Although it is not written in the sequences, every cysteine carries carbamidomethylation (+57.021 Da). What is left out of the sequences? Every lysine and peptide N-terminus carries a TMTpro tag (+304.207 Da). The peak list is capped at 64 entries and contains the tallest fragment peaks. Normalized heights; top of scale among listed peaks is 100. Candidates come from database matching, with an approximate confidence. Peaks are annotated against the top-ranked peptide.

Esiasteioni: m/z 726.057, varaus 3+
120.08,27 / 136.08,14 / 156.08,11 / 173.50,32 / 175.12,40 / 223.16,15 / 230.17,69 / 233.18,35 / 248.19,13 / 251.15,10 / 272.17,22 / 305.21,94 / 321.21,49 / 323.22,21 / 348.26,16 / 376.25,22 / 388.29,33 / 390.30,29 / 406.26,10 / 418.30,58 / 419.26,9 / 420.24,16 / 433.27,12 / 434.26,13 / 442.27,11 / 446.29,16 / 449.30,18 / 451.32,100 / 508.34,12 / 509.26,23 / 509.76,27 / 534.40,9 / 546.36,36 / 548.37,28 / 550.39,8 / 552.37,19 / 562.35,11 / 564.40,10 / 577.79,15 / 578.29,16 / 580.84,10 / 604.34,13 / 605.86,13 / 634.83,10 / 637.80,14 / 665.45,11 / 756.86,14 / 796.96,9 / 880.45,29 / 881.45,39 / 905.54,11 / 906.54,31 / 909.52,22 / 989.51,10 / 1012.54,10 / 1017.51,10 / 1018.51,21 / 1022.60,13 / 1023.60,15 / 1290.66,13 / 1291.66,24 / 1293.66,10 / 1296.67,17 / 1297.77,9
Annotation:
* 120.08 = F immonium
* 305.21 = tag ion
* 348.26 = a(1)
* 376.25 = b(1)
* 451.32 = y(1)
* 509.26 = b(6)(2+)
* 509.76 = b(6)(2+) isotope
* 552.37 = y(2)
* 577.79 = b(7)(2+)
* 578.29 = b(7)(2+) isotope
* 604.34 = b(3)
* 665.45 = y(3)
* 880.45 = b(5)
* 909.52 = y(5)
* 989.51 = a(6)
* 1017.51 = b(6)
* 1022.60 = y(6)
* 1023.60 = y(6) isotope
Peptide candidates: {"ANNFEHHIEDLTK": "99%"}
Calculated monoisotopic mass: 2175.1570 Da | Bond coverage: 9 of 12 | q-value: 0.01 | Order taken from the database: F4-E5, E9-D10

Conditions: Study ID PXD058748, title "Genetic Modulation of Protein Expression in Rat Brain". The specimen is from Rattus norvegicus. Sample details: material: whole brain. Digested with trypsin. Instrument used: Orbitrap Fusion. Fragmentation used: HCD.